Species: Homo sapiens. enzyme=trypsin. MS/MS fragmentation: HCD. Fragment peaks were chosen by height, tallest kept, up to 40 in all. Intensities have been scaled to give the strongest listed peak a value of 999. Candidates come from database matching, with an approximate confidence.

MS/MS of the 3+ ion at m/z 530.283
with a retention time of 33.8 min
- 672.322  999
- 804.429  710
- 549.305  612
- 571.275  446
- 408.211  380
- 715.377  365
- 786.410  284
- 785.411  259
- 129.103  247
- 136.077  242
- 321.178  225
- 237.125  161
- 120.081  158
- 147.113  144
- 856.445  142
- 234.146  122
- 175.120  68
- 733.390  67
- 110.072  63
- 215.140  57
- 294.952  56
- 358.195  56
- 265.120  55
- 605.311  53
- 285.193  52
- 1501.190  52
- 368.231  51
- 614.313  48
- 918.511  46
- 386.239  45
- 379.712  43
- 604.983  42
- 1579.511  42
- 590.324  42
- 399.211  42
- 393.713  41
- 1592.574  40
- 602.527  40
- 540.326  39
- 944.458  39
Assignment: KGVTYPSALTYSSSK
Match confidence: 0.99
Modifications: none | Elemental formula: C71H113N17O24 | Matched intensity: 86% | Bonds covered: 11 of 14 | Source protein: Vitrin (VIT, Q6UXI7) | Location: 142-156 | Taxon: Homo sapiens
Peak identities:
* 129.103 = y1-H2O
* 136.077 = Imm-Y
* 147.113 = y1
* 215.140 = internal-LT
* 234.146 = y2
* 237.125 = internal-TY-CO
* 265.120 = internal-TY
* 285.193 = b3
* 321.178 = y3
* 358.195 = b7-H2O^2
* 368.231 = b4-H2O
* 386.239 = b4
* 393.713 = b8-H2O^2
* 408.211 = y4
* 549.305 = b5
* 571.275 = y5
* 672.322 = y6
* 715.377 = b7-H2O
* 733.390 = b7
* 785.411 = y7
* 786.410 = b8-H2O
* 804.429 = b8
* 856.445 = y8